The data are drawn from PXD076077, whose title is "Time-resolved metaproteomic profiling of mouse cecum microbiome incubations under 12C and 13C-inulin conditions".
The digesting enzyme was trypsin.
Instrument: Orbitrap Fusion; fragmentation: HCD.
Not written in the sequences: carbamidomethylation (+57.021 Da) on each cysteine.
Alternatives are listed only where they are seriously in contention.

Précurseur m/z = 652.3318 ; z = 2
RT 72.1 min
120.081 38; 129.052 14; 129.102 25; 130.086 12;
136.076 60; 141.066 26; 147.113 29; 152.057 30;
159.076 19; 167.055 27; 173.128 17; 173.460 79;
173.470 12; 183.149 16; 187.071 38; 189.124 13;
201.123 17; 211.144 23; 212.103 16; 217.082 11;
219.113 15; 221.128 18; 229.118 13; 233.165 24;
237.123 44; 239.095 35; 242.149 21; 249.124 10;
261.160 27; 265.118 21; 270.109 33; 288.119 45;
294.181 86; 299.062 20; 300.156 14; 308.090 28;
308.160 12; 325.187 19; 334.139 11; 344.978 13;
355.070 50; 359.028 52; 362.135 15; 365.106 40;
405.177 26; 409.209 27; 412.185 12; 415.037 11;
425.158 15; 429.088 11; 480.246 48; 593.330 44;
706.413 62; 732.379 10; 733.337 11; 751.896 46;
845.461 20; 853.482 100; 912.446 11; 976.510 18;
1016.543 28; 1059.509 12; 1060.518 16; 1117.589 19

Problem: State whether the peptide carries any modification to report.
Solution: Negative.

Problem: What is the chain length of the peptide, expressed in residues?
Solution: A total of 11 residues.

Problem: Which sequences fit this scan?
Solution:
#1 ADTYFILADFK	almost certain

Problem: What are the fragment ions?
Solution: 120.081 -> imm. F, 129.102 -> y1-H2O, 130.086 -> y1-NH3, 136.076 -> imm. Y, 147.113 -> y1, 159.076 -> a2, 187.071 -> b2, 270.109 -> b3-H2O, 288.119 -> b3, 294.181 -> y2, 300.156 -> int. LAD, 334.139 -> int. ADF, 409.209 -> y3, 412.185 -> int. TYF, 480.246 -> y4, 593.330 -> y5, 706.413 -> y6, 853.482 -> y7, 1016.543 -> y8, 1117.589 -> y9

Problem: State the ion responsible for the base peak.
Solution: At m/z 853.482: y7, corresponding to the last 7 residues (FILADFK), charge 1+.

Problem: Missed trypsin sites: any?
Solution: Zero missed sites.

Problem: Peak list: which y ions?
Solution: y1, y2, y3, y4, y5, y6, y7, y8 and y9.